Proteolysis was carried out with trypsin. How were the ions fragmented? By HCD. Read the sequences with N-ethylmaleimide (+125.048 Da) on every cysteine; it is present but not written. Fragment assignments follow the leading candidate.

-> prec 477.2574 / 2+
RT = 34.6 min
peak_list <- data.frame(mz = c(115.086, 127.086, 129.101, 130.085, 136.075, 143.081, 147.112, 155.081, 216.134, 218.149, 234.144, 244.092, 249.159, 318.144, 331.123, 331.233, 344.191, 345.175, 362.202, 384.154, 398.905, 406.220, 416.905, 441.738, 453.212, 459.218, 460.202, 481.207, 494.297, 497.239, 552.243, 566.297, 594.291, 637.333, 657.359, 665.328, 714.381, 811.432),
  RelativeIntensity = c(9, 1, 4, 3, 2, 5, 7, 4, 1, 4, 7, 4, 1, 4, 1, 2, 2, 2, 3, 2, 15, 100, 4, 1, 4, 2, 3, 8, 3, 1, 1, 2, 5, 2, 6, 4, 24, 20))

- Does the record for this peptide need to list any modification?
  Nope.

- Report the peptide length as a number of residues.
  A total of 9 residues.

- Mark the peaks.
  147.112 y_1 +K, 218.149 y_2 +A, 331.233 y_3 +I, 494.297 y_4 +Y, 657.359 y_5 +Y, 714.381 y_6 +G, 811.432 y_7 +P, 406.220 y_7(2+), 441.738 y_8(2+) +A, 143.081 b_2 +AA, 129.101 y_1-H2O, 130.085 y_1-NH3, 115.086 a_2, 127.086 internal PG-CO, 155.081 internal PG, 318.144 internal PGY, 384.154 internal GYY, 481.207 internal PGYY, 497.239 internal GYYI, 594.291 internal PGYYI, 665.328 internal PGYYIA, 136.075 Y immonium

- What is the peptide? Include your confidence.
  AAPGYYIAK, probability 99%

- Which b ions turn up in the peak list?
  b2.

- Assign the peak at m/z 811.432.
  m/z 811.432, ion y_7, the last 7 residues (PGYYIAK), charge 1+.

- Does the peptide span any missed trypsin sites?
  No missed cleavages.

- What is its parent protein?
  Alpha-1,4 glucan phosphorylase (FGENESH: predicted gene_5.446, A0A0K3CEU2, Rhodotorula toruloides), residues 984 to 992; number of other genes with the same peptide: 3.